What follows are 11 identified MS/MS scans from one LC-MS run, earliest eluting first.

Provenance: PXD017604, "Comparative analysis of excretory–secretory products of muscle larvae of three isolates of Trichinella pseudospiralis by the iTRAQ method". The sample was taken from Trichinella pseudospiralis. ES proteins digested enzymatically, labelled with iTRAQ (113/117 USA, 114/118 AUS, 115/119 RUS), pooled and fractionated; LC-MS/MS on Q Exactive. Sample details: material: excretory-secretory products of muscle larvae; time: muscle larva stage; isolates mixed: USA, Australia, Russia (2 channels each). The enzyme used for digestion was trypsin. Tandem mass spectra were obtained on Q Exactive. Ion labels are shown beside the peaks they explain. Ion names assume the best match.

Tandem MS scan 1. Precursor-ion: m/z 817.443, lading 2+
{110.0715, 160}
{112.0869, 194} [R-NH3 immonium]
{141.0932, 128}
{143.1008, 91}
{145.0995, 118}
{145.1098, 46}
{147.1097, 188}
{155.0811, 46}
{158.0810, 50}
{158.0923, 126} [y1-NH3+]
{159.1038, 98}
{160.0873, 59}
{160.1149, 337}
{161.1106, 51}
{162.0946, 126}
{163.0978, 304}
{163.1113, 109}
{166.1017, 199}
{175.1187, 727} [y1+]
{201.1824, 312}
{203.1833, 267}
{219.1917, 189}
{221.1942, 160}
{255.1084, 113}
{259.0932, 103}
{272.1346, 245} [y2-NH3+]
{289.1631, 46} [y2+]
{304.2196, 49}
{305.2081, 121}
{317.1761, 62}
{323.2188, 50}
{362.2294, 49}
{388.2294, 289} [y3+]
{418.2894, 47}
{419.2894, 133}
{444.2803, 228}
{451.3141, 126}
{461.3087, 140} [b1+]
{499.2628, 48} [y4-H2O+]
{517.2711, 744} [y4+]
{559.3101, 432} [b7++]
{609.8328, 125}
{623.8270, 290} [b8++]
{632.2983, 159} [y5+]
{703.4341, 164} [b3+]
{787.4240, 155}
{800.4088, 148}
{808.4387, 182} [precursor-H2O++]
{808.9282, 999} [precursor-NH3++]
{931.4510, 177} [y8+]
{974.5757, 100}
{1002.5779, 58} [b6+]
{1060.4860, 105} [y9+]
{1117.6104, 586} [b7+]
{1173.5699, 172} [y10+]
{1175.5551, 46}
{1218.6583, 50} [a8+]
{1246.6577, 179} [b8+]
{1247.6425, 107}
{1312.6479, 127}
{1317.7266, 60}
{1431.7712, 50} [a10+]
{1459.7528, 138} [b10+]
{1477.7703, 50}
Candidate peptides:
  [+304.2054]-RIEGLEDEVNR, 99%

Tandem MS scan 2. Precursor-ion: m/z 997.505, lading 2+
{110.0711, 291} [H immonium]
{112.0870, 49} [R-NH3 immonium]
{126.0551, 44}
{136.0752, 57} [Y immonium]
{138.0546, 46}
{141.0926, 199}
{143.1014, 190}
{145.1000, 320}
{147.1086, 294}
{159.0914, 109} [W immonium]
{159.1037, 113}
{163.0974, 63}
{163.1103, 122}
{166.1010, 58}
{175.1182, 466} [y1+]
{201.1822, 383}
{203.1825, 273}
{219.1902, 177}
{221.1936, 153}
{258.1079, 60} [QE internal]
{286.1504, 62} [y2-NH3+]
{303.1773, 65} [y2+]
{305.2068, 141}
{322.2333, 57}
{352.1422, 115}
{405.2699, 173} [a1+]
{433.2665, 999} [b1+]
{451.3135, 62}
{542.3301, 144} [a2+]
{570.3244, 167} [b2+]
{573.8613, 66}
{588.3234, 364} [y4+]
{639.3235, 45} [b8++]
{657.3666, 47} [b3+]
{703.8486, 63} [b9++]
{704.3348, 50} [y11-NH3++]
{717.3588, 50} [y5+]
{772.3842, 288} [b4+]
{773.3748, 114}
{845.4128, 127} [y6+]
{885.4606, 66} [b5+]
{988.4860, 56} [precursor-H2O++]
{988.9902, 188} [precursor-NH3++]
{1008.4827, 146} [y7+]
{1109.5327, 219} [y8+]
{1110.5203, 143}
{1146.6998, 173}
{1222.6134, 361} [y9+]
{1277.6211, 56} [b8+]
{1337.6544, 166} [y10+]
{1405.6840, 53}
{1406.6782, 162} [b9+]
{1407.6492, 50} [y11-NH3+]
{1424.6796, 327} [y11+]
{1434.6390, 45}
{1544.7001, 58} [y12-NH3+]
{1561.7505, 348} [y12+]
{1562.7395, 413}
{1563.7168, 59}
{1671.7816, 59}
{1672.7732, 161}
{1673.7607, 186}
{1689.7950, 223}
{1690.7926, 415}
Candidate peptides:
  [+304.2054]-QHSDITYQEWVQR, 99%

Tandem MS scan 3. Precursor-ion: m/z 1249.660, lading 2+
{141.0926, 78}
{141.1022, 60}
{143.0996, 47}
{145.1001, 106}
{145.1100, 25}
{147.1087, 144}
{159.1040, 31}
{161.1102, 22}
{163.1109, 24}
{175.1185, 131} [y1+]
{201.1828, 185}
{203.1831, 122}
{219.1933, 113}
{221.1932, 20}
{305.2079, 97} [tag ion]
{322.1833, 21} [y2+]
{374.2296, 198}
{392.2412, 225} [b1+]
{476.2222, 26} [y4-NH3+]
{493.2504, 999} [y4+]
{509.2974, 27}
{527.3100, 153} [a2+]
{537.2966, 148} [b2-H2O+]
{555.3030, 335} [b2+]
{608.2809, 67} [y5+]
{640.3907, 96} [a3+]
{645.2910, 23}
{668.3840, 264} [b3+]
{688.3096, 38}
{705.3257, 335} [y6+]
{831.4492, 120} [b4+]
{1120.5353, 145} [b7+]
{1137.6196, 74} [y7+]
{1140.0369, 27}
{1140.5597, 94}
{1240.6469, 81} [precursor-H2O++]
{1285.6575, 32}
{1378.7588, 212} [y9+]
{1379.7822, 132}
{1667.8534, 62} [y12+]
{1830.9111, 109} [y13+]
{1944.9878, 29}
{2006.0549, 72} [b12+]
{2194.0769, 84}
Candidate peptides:
  [+304.2054]-SYIYSSDLQK[+304.2054]PDGNFR, 99%

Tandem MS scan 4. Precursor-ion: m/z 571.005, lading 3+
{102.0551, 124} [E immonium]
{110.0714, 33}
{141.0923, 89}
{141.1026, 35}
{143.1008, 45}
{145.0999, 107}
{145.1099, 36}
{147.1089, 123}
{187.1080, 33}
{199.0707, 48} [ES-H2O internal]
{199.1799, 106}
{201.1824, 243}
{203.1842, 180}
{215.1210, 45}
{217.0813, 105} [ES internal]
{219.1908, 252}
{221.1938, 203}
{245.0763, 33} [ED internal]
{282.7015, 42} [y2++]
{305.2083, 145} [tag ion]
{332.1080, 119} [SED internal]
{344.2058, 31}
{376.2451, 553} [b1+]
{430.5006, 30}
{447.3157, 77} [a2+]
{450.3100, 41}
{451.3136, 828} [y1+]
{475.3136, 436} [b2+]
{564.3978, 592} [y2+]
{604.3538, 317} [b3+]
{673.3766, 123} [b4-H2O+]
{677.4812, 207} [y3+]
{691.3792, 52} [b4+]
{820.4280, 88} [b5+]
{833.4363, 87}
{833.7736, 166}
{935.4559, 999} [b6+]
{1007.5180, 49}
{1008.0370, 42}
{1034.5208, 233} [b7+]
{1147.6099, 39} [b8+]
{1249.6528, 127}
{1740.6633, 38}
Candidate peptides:
  [+304.2054]-AVESEDVLIK[+304.2054], 99%

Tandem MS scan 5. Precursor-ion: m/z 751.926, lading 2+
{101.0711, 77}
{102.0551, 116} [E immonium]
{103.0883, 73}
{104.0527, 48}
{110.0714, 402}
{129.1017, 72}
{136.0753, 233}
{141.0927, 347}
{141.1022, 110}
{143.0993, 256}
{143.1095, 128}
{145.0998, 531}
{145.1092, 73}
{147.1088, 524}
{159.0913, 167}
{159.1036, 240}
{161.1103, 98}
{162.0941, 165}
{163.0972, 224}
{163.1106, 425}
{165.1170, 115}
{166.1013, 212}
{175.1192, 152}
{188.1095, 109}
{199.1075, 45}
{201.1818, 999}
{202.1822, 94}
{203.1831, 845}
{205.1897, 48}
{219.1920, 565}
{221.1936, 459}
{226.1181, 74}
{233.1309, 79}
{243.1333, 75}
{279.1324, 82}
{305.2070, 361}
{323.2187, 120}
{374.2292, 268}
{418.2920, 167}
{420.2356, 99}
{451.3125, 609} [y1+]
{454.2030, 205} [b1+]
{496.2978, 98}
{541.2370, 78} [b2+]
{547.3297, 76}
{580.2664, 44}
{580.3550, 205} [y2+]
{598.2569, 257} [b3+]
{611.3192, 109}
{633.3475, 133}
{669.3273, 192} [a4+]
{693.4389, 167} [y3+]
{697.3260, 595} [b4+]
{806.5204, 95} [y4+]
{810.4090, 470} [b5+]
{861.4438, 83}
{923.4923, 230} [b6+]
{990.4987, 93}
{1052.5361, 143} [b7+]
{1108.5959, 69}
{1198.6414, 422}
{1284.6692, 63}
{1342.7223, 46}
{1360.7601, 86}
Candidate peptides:
  [+304.2054]-C[+45.9877]SGVLIEK[+304.2054], 99%

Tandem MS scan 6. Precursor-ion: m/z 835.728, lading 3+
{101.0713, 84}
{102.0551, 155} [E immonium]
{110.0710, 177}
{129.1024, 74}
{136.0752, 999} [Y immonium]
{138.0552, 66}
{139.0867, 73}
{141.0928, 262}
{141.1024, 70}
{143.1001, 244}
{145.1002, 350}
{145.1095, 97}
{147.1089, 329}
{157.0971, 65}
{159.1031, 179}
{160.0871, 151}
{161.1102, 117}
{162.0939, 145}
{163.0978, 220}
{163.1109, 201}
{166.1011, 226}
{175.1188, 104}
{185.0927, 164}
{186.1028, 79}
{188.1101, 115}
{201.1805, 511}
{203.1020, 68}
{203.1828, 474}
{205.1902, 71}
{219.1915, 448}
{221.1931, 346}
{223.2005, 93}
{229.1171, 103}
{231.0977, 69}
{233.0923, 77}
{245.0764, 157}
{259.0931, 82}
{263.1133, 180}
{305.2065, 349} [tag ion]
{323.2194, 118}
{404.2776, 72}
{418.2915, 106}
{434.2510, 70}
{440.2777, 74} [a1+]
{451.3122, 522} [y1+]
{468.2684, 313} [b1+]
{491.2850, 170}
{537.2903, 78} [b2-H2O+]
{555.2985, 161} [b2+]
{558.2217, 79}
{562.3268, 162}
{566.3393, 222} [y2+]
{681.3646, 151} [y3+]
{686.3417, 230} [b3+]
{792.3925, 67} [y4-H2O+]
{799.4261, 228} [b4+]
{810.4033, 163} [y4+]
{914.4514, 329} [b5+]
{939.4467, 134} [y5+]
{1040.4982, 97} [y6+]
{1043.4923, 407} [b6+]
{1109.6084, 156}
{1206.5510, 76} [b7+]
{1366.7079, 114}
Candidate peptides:
  [+304.2054]-YSMLDEYSATTEEDDK[+304.2054], 99%

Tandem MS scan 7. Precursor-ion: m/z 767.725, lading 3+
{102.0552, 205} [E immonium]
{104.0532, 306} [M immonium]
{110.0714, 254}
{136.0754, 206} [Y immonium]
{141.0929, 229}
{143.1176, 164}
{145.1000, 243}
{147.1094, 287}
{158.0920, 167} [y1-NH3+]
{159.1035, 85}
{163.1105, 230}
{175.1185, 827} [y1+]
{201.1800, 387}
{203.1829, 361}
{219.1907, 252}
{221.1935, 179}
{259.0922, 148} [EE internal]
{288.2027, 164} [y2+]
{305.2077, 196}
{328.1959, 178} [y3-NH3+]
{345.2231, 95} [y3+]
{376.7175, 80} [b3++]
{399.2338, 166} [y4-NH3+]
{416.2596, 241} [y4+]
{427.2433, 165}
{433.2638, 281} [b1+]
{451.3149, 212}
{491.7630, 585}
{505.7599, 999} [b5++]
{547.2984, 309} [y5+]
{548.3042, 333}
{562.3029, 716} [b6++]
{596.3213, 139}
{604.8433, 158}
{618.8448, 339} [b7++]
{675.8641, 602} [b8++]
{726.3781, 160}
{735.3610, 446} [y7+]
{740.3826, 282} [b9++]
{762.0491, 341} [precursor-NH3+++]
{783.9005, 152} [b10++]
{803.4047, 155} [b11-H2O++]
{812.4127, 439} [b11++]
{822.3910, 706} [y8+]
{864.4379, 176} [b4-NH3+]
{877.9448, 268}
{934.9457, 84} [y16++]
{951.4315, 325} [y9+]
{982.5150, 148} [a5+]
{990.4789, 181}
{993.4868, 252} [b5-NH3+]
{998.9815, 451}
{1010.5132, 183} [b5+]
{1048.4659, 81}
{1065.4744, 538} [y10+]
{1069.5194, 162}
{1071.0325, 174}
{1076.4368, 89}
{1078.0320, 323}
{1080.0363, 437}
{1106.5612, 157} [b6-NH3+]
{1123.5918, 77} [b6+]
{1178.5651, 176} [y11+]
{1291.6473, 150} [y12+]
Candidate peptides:
  [+304.2054]-QYREELLNESGMMAGIR, 99%

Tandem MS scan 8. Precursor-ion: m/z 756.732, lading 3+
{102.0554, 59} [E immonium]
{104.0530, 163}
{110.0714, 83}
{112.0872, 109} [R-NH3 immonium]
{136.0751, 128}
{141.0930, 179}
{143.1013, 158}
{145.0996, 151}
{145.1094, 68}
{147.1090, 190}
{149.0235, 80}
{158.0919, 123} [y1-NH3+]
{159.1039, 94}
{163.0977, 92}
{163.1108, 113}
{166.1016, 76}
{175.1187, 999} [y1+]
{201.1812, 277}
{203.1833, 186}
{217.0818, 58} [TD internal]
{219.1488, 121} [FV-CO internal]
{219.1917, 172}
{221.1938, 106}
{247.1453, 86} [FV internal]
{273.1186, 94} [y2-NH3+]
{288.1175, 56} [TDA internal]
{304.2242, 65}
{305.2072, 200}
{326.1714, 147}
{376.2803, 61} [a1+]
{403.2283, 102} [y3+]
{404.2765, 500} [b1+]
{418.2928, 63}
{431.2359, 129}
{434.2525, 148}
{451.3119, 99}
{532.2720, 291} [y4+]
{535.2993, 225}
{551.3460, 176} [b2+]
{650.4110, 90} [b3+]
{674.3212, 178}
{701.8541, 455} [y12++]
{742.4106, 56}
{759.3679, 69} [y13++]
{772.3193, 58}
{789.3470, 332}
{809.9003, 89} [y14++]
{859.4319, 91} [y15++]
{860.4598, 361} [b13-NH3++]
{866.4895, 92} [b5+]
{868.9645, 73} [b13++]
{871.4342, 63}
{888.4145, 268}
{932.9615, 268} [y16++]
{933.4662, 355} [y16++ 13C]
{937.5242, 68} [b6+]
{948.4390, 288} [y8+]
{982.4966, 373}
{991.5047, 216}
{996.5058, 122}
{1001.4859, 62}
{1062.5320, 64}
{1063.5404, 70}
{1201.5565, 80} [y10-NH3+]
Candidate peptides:
  [+304.2054]-VFVTDAINRPFGDEIDR, 99%

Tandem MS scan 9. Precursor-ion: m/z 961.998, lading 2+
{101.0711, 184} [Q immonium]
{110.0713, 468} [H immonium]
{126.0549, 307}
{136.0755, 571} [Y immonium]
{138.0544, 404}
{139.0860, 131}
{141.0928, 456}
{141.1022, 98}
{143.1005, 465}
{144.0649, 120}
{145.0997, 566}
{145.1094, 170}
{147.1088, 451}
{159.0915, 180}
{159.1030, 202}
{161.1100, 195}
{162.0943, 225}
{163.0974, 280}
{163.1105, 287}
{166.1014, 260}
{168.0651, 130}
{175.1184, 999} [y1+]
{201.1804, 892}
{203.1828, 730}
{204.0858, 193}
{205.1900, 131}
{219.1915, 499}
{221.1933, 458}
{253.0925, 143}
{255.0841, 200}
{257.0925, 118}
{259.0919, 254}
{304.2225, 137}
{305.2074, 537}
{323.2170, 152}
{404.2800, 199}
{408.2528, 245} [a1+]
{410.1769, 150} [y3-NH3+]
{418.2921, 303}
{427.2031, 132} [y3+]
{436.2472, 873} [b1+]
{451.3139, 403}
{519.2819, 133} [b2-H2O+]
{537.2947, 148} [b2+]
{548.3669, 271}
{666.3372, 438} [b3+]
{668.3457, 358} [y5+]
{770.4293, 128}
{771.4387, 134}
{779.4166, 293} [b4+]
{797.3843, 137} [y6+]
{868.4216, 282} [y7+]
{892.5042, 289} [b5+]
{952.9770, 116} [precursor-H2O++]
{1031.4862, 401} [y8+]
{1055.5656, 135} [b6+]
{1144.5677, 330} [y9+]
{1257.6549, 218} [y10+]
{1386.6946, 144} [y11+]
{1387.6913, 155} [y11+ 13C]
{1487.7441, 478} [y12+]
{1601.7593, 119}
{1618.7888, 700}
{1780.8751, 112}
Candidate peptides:
  [+304.2054]-MTELLYAELQHDR, 99%

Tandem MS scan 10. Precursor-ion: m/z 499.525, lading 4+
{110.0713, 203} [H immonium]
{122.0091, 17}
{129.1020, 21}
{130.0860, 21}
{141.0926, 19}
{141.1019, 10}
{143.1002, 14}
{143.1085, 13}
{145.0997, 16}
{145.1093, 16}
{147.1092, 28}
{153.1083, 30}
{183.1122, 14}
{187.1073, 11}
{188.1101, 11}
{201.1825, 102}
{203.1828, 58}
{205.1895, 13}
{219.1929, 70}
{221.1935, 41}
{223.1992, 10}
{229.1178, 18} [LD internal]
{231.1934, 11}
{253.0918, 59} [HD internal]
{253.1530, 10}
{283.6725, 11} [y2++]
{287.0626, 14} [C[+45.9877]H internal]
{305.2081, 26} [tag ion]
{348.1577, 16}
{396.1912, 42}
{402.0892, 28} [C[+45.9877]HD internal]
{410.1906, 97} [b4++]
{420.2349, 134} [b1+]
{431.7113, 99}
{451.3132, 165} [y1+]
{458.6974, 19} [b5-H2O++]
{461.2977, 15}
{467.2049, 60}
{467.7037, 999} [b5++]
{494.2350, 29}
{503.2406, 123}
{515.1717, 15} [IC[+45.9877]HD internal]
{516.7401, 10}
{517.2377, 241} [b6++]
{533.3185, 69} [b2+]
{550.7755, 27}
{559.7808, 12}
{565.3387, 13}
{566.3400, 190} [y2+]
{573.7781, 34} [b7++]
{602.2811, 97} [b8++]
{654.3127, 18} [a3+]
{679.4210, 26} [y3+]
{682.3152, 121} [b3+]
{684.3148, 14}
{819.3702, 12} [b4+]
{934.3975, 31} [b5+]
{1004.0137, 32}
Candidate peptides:
  [+304.2054]-DIC[+45.9877]HDVLGLLDK[+304.2054], 99%

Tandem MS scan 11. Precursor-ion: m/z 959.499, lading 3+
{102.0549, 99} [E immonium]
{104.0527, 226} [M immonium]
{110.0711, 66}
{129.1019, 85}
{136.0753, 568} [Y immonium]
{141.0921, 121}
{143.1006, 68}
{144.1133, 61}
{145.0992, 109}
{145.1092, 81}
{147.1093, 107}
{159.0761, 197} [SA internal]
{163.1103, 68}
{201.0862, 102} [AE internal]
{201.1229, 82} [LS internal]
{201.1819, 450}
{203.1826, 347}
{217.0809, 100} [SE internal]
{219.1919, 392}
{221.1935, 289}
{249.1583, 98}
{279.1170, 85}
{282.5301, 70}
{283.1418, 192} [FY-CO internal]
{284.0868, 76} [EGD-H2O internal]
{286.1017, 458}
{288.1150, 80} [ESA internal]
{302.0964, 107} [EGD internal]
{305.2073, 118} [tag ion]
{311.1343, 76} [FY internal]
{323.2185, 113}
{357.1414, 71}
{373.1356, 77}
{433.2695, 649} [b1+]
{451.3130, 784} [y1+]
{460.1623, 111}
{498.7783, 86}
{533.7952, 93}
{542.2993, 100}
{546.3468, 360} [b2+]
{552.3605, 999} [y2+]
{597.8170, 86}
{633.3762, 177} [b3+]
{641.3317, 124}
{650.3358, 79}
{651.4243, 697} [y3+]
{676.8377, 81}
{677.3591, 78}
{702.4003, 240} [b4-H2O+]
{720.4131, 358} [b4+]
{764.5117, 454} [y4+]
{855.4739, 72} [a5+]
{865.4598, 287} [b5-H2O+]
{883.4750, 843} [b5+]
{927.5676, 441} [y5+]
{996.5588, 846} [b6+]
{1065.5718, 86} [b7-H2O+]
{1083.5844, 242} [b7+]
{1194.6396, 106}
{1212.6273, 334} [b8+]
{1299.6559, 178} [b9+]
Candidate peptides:
  [+304.2054]-QLSSYISESAEGDMFYLVTK[+304.2054], 99%